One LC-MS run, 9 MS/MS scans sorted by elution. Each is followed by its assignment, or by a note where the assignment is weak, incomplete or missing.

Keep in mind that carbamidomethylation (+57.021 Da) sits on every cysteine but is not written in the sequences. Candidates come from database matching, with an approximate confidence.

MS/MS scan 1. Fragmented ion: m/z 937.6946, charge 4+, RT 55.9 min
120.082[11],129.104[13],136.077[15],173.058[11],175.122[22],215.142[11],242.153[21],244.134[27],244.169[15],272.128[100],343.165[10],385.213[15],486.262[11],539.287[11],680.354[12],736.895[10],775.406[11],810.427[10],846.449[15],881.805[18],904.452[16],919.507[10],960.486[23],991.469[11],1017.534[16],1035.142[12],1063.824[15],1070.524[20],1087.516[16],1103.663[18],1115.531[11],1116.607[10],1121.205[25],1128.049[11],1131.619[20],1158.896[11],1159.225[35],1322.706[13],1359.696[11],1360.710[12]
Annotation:
Imm-F: 120.082
Imm-Y: 136.077
b2: 173.058
y1: 175.122
int LT: 215.142
a3: 244.134
b3: 272.128
int NEV: 343.165
b4: 385.213
b5: 486.262
b6-H2O: 539.287
y11^2: 680.354
y12^2: 736.895
y6: 775.406
y13^2: 810.427
y7: 904.452
y25^3: 991.469
y8: 1017.534
y26^3: 1035.142
y9: 1116.607
y11: 1359.696
y11 isotope: 1360.710
Sequences that fit:
- DGVLTASMTKEDNEDGYDDAFLNEVIEKDEIDR via the M+1 peak (prob. 0.85)
Elemental formula: C157H244N40O64S
Matched intensity: 55%
Protein's organism: Carnobacterium maltaromaticum

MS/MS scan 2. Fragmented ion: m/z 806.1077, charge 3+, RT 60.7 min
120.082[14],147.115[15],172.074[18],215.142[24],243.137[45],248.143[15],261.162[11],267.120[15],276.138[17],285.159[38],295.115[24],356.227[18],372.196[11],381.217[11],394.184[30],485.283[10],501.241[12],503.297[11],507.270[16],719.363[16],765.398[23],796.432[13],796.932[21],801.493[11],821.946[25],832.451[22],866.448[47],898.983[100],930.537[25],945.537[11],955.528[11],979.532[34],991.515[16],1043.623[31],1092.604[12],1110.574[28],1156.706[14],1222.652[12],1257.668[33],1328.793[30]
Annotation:
Imm-F: 120.082
a2: 267.120
b2: 295.115
b3: 394.184
b4: 507.270
y14^2: 821.946
y16^2: 898.983
y17^2: 955.528
y8: 991.515
Sequences that fit:
- MYVLLPGPPSELKPMFLQEAR (prob. 0.90)
Elemental formula: C112H178N26O29S2
Matched intensity: 28%
Protein's organism: Carnobacterium maltaromaticum

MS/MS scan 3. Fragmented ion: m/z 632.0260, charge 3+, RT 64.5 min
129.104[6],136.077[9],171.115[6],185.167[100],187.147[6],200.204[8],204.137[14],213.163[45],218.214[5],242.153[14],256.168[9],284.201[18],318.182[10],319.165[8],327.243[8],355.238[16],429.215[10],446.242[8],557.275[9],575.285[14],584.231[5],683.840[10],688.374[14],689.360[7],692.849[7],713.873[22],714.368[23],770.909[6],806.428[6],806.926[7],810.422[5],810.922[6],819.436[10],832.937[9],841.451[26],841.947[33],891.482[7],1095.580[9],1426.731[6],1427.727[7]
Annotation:
y1-H2O: 129.104
Imm-Y: 136.077
int VA: 171.115
a2: 185.167
y2: 204.137
b2: 213.163
int VAA: 242.153
int AAL: 256.168
b3: 284.201
y3: 318.182
a4: 327.243
b4: 355.238
y4-NH3: 429.215
y4: 446.242
y5-H2O: 557.275
y5: 575.285
y6: 688.374
y12^2: 713.873
y15-NH3^2: 832.937
y15^2: 841.451
y15^2 isotope: 841.947
y12: 1426.731
y12 isotope: 1427.727
Sequences that fit:
- IVAALPTLEYILEQNGK plus a sodium ion in place of a proton (+21.982 Da), site not determined (prob. 0.45)
- IVAALPTIEYILEQNGK plus a sodium ion in place of a proton (+21.982 Da), site not determined (prob. 0.45)
The I/L forms fit the peaks equally well.

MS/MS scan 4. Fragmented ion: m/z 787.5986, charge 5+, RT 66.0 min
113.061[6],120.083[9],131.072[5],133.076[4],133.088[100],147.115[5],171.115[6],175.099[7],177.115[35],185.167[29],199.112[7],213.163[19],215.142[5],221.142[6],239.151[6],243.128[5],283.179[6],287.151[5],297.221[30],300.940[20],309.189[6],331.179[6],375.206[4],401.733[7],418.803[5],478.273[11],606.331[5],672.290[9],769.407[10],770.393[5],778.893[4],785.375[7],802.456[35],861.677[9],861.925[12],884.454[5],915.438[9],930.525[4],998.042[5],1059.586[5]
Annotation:
Imm-F: 120.083
y1: 147.115
a2: 185.167
b2: 213.163
y8^2: 401.733
y4: 478.273
y6: 606.331
int PTPMMN: 672.290
y8: 802.456
b8: 884.454
Sequences that fit:
- VLPTPMMNIIN[+0.9840]GGSHADNKVDFQEFMIMPVGAPSFK (prob. 0.40)
- VLPTPMMNIINGGSHADN[+0.9840]KVDFQEFMIMPVGAPSFK (prob. 0.05)
- VLPTPMMNIINGGSHADNKVDFQEFMIMPVGAPSFK via the M+1 peak (prob. 0.05)
Deamidation and a 13C precursor both add about 1 Da.

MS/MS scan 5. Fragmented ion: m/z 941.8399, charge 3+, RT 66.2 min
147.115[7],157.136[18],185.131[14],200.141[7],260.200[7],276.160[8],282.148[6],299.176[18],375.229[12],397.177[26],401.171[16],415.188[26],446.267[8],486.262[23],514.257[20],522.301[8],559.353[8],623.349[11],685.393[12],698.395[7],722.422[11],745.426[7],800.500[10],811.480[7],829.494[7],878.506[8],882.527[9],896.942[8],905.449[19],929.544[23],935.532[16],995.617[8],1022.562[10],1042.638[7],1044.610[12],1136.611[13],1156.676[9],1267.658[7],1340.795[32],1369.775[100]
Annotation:
y1: 147.115
a2: 157.136
b2: 185.131
y2: 276.160
y3: 375.229
y4: 522.301
y5: 623.349
y6: 722.422
y8: 878.506
b9-H2O: 882.527
y18-NH3^2: 896.942
y18^2: 905.449
y9: 935.532
b10-H2O: 995.617
y10: 1022.562
y11: 1136.611
y12: 1267.658
Sequences that fit:
- ALPFGSILTLPATGSEMNSGGVVTFVEK via the M+1 peak (prob. 0.99)
Elemental formula: C127H204N30O40S
Matched intensity: 32%
Protein's organism: Carnobacterium maltaromaticum

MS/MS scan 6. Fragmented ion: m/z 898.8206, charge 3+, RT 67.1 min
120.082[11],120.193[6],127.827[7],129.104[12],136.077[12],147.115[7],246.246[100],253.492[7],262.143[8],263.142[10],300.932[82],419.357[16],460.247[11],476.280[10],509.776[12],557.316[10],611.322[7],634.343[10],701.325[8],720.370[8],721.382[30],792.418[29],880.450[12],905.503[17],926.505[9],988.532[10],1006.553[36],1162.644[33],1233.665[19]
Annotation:
y1-H2O: 129.104
Imm-Y: 136.077
y1: 147.115
y2: 262.143
y4: 476.280
b9^2: 509.776
b10-H2O^2: 557.316
y6: 634.343
b6: 720.370
y7: 721.382
y8: 792.418
y9: 905.503
y10: 1006.553
y12: 1162.644
Sequences that fit:
- SNKNIYAQVIDDVAGVTLASASTLDK via the M+1 peak (prob. 0.90)
Elemental formula: C116H193N31O42
Matched intensity: 42%
Protein's organism: Carnobacterium maltaromaticum

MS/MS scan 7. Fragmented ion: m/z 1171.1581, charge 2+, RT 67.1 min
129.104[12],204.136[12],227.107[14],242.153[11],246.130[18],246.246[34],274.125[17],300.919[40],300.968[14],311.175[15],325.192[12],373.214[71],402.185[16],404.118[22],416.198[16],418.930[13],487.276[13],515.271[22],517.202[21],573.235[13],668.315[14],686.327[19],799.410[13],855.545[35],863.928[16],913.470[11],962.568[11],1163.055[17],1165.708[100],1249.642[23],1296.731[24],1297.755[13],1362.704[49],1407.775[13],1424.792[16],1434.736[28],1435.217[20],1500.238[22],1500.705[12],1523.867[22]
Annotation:
y1-H2O: 129.104
y2: 204.136
int AIG: 242.153
int PGGV: 311.175
b7-H2O: 686.327
b8-H2O: 799.410
y9: 855.545
y13: 1165.708
y14: 1296.731
y15-NH3: 1407.775
y15: 1424.792
y16: 1523.867
Sequences that fit:
- GMDSLLSIVQMPGGVPVATVAIGK via the M+1 peak (prob. 0.90)
Elemental formula: C103H178N26O31S2
Matched intensity: 33%
Protein's organism: Carnobacterium maltaromaticum

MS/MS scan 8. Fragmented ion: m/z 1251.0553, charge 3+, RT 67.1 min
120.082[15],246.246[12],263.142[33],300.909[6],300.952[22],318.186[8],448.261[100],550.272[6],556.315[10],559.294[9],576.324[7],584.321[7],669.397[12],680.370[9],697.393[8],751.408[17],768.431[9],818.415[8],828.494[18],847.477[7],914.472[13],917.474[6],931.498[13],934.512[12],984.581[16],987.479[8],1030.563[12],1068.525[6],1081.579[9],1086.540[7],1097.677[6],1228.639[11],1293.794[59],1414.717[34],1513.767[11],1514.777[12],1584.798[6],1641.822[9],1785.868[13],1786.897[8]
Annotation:
b6: 556.315
b7: 669.397
y8: 828.494
y10: 984.581
y11: 1097.677
y13: 1293.794
Sequences that fit:
- ASGLQVIIAGAGGAAHLPGMVAAQTTLPVIGVPIESAALK via the M+1 peak (prob. 0.60)

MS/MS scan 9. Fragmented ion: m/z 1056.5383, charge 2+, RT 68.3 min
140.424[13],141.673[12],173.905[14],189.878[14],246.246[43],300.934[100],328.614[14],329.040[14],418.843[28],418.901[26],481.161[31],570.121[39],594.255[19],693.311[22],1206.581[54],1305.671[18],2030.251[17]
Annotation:
b4: 481.161
b6: 693.311
y14: 1206.581
y15: 1305.671
Sequences that fit:
- DSYDIVIVGSGGAGMSAALEAK via the M+1 peak (prob. 0.60)

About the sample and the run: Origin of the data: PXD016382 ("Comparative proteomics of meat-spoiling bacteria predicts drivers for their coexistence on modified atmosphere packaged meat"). Protease used: trypsin. The fragmentation method was HCD, and the measurements were made on Q Exactive HF-X.